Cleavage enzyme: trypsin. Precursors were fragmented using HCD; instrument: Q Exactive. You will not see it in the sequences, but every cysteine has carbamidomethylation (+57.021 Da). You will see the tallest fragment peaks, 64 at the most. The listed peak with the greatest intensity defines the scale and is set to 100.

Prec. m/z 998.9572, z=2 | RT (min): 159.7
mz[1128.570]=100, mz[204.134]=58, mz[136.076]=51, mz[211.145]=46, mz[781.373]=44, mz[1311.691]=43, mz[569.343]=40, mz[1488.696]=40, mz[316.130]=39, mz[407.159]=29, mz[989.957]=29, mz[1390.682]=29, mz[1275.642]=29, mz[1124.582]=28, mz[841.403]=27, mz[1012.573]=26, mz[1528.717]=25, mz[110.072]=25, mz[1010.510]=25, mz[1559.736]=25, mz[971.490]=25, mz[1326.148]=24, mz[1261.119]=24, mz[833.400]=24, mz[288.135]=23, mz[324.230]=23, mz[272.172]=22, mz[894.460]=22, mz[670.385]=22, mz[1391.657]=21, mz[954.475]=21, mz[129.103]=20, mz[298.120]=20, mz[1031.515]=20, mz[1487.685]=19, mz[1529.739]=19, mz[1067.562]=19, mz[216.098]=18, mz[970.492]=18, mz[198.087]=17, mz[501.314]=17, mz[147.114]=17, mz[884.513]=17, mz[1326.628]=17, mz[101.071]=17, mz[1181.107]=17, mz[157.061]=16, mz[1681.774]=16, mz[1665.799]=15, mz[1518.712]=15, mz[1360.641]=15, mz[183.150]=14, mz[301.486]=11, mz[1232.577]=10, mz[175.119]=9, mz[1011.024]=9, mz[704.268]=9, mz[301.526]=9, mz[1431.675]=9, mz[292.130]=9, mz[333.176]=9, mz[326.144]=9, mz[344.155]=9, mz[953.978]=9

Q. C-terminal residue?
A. K (lysine).

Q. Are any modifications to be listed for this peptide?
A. No.

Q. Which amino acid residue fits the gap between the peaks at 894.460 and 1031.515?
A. Spacing 137.055 -> histidine (H), residue mass 137.059.

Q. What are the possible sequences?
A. EWYQDFPHIGYDLEGK, probability 99%

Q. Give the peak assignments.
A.
* 147.114 = y(1)
* 204.134 = y(2)
* 333.176 = y(3)
* 781.373 = y(7)
* 894.460 = y(8)
* 1031.515 = y(9)
* 1128.570 = y(10)
* 1275.642 = y(11)
* 1390.682 = y(12)
* 1518.712 = y(13)
* 1681.774 = y(14)
* 841.403 = y(14)²⁺
* 316.130 = b(2)
* 129.103 = y(1)-H2O
* 298.120 = b(2)-H2O
* 704.268 = b(5)-H2O
* 288.135 = a(2)
* 989.957 = parent-H2O²⁺
* 407.159 = internal-YQD
* 101.071 = Imm-Q
* 110.072 = Imm-H
* 136.076 = Imm-Y

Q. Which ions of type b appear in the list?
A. b2.

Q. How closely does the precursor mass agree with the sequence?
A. Compared with the calculated m/z (998.9574), the error amounts to -0.2 ppm.

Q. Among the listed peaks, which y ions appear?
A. y1, y2, y3, y7, y8, y9, y10, y11, y12, y13 and y14.

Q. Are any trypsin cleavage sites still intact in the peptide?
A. No, none.